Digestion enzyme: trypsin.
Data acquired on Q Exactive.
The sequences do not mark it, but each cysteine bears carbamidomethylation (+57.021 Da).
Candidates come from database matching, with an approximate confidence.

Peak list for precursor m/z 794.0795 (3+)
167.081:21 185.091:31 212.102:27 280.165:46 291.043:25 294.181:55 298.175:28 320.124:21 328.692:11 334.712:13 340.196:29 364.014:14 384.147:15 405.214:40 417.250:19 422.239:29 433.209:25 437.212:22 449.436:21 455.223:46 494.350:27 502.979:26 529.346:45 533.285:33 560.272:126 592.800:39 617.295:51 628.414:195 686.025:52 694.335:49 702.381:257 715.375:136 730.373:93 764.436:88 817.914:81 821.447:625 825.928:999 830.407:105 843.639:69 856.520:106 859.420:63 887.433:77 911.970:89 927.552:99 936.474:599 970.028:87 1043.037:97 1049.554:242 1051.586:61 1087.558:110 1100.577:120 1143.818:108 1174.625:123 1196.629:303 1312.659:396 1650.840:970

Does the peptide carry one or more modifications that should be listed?
Modifications to report: none.

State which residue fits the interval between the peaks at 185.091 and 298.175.
A residue mass of 113.084, that of leucine or isoleucine (L/I), matches the observed gap of 113.084.

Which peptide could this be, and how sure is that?
PSLFDGIPNKDFLDGTQLQFK
Probability correct: 0.99
Other candidates: none in contention

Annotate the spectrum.
825.928 -> y14²⁺, 1650.840 -> y14, 821.447 -> y7, 936.474 -> y8, 1196.629 -> y10, 702.381 -> a7, 1049.554 -> y9, 715.375 -> int(PNKDFL), 560.272 -> b5, 730.373 -> b7, 764.436 -> y6, 859.420 -> b16²⁺, 294.181 -> y2, 617.295 -> b6, 280.165 -> b3-H2O, 455.223 -> int(PNKD), 405.214 -> y3-NH3, 592.800 -> b11²⁺, 185.091 -> b2, 422.239 -> y3, 340.196 -> int(PNK), 298.175 -> b3, 212.102 -> int(PN), 433.209 -> int(LFDG), 167.081 -> b2-H2O, 320.124 -> int(FDG)

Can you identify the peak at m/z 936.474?
That peak, m/z 936.474, is y8: the last 8 residues (DGTQLQFK), charge 1+.

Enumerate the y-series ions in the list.
y2, y3, y6, y7, y8, y9, y10 and y14.

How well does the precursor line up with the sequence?
Error in ppm: +2.4 (calculated m/z 794.0776).

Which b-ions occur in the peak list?
b2, b3, b5, b6, b7, b11 and b16.